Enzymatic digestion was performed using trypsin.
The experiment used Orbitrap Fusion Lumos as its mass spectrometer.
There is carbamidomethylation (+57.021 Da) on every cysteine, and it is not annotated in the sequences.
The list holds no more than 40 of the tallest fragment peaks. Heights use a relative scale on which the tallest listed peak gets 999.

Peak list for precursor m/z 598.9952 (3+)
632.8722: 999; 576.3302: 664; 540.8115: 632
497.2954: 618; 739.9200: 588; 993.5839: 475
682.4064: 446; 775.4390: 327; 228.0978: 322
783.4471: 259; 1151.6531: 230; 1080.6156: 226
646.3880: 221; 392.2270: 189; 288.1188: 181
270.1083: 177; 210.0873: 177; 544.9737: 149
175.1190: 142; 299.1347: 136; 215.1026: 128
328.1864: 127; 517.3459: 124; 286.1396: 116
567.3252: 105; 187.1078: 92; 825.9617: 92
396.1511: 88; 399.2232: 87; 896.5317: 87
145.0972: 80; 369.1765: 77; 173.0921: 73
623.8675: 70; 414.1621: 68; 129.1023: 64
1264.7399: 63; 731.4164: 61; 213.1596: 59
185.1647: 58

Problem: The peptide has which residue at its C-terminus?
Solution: R (arginine).

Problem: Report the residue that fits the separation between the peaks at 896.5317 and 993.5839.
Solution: The gap is 97.0522, which matches proline (P), residue mass 97.0528.

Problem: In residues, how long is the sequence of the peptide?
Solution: Residue count: 17.

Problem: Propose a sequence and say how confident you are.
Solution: {"GSTADVLASPLHELTKR": 0.99}

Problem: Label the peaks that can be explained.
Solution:
  632.8722 y11^2
  576.3302 y10^2
  540.8115 y9^2
  497.2954 y8^2
  739.9200 y13^2
  993.5839 y8
  682.4064 y12^2
  775.4390 y14^2
  228.0978 b3-H2O
  783.4471 y6
  1151.6531 y10
  1080.6156 y9
  646.3880 y5
  392.2270 y6^2
  288.1188 int TAD
  270.1083 int TAD-H2O
  175.1190 y1
  299.1347 b4-H2O
  215.1026 int DV
  328.1864 int DVL
  517.3459 y4
  286.1396 int ADV
  567.3252 y10-H2O^2
  187.1078 int DV-CO
  825.9617 y15^2
  399.2232 int ADVL
  896.5317 y7
  145.0972 int TA-CO
  173.0921 int TA
  623.8675 y11-H2O^2
  414.1621 b5-H2O
  1264.7399 y11
  213.1596 int VL
  185.1647 int VL-CO

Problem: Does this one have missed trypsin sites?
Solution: The sequence shows 1: after K16.

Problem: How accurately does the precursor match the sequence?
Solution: Using the theoretical m/z of 598.9951, one obtains an error of +0.1 ppm.

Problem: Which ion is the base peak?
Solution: m/z 632.8722 is due to y11^2, that is, the last 11 residues (LASPLHELTKR), charge 2+.